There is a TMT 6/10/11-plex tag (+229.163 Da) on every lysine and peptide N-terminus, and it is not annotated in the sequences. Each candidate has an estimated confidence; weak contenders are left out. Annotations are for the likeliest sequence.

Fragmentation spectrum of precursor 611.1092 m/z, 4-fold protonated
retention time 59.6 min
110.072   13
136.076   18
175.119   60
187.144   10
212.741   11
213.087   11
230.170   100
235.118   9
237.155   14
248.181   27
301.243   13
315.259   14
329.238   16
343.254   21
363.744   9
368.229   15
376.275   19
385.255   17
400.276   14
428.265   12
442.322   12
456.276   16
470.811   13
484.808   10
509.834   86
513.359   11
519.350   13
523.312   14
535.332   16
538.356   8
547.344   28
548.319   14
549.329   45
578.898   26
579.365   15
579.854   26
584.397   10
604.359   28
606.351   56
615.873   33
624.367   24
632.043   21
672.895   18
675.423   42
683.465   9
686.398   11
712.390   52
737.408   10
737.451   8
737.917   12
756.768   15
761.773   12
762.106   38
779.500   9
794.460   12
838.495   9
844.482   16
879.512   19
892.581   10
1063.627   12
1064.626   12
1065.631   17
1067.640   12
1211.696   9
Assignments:
175.119 → y1
385.255 → y3
548.319 → y4
509.834 → y6++
615.873 → y8++
672.895 → y9++
844.482 → y12++
237.155 → b2++
428.265 → b6++
484.808 → b7++
549.329 → b8++
1211.696 → b9
606.351 → b9++
712.390 → b11++
632.043 → b13+++
686.398 → b14+++
368.229 → y3-NH3
456.276 → b2-NH3
624.367 → b4-NH3
737.451 → b5-NH3
838.495 → b6-NH3
213.087 → int(PD)
136.076 → imm(Y)
230.170 → whole tag
Peptide matches:
1. SRPAITLENPDIKYPLR	0.99
Monoisotopic mass: 2440.4208 Da
Error: -5.4 ppm
Share of listed intensity explained: 51%
Protein match: NADH-cytochrome b5 reductase (CYB5R3, A0A9L0SKQ3)
Stretches of unproven order: S1-R2, P3-I5, P10-D11, I12-K13, P15-L16

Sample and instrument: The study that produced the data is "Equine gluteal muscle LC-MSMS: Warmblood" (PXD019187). Source species: Equus caballus. Recorded for this sample: strain: Warmblood; material: gluteus medius muscle; mixed groups: myofibrillar myopathy and control horses in one TMT10 set; extract: RIPA buffer protein extract, tryptic peptides. The proteins were cleaved with trypsin. The experiment used Q Exactive HF as its mass spectrometer.